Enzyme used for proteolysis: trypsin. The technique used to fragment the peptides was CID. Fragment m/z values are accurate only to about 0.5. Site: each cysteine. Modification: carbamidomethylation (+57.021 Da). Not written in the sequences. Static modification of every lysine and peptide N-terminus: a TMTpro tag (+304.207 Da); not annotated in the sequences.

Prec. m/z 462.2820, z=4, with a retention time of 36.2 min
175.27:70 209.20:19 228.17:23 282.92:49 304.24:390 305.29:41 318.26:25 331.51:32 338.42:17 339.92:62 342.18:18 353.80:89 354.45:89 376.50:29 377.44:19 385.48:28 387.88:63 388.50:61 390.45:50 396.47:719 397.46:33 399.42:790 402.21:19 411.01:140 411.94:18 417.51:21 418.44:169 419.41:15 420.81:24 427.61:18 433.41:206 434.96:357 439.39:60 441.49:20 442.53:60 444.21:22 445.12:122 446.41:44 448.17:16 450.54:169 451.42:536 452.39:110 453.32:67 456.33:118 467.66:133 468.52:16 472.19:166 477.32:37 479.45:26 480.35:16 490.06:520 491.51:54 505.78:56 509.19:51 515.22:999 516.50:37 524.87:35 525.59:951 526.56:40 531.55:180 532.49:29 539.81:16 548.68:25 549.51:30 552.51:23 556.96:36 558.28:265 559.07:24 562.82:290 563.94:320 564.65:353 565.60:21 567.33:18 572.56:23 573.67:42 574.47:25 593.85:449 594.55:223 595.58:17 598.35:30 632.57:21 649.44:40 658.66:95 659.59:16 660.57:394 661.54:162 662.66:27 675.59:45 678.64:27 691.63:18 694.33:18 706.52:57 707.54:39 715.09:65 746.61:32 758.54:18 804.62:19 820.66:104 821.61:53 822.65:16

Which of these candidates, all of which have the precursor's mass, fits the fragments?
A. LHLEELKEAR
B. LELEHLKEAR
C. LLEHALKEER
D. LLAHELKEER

Option C. Totals of matched b and y ions: 8 for A, 9 for B, 21 for C and 16 for D.

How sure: 0.99
Peak assignments: 175.27 = y1+, 304.24 = y2+, 396.47 = y7+++, 399.42 = b4++, 418.44 = b1+, 419.41 = b1+ iso1, 433.41 = y3+ or y4++, 434.96 = b5++, 472.19 = b7+++, 490.06 = y5++, 515.22 = b8+++, 525.59 = y6++, 531.55 = b2+, 532.49 = b2+ iso1, 558.28 = b9+++, 593.85 = y7++, 632.57 = a3+, 658.66 = y8++, 660.57 = b3+, 661.54 = b3+ iso1, 715.09 = y9++